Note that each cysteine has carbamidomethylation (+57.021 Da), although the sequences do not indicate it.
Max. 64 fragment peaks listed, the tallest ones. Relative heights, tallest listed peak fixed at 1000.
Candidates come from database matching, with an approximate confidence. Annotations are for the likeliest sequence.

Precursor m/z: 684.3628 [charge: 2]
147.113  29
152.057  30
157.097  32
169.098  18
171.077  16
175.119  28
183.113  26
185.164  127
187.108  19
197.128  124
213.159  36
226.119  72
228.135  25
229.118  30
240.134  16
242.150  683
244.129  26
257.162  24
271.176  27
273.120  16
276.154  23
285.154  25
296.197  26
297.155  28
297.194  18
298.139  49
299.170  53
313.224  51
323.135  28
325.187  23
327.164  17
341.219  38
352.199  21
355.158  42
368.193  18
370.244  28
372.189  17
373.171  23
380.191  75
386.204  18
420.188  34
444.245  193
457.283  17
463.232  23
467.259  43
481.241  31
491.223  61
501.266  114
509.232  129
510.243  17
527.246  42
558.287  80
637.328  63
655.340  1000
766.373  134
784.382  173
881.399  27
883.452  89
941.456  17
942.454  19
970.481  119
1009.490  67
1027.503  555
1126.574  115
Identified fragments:
mz,ion
147.113,y1
276.154,y2
444.245,y4
501.266,y5
558.287,y6
655.340,y7
784.382,y8
883.452,y9
970.481,y10
1027.503,y11
1126.574,y12
242.150,b3
341.219,b4
637.328,y7-H2O
766.373,y8-H2O
1009.490,y11-H2O
467.259,b6-H2O
313.224,a4
157.097,internal VG
169.098,internal PA
185.164,internal LV-CO
187.108,internal SV
213.159,internal LV
226.119,internal GPA
229.118,internal VE
244.129,internal VGS
298.139,internal PAE
355.158,internal GPAE
373.171,internal GSVE
380.191,internal PGGPA
509.232,internal PGGPAE
Possible peptides:
* GALVGSVEPGGPAEK (99%)
Modifications: none
Chemical formula: C59H98N16O21
Precursor mass error: +1.3 ppm
Backbone bonds with an ion: 11 of 14
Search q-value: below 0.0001
Protein: Probable periplasmic serine endoprotease DegP-like (mucD, Q1LKM7)
Taxon: Cupriavidus metallidurans

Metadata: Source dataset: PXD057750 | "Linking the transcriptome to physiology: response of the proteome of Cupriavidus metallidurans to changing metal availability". Material from Cupriavidus metallidurans CH34 was analysed. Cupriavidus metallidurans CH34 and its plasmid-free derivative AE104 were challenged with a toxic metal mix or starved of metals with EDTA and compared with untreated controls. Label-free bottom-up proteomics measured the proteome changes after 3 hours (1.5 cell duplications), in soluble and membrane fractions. Recorded for this sample: medium: Tris-buffered mineral salt medium with sodium gluconate. Proteolysis was carried out with trypsin. Note that the data were acquired on Orbitrap Exploris 480 with HCD fragmentation.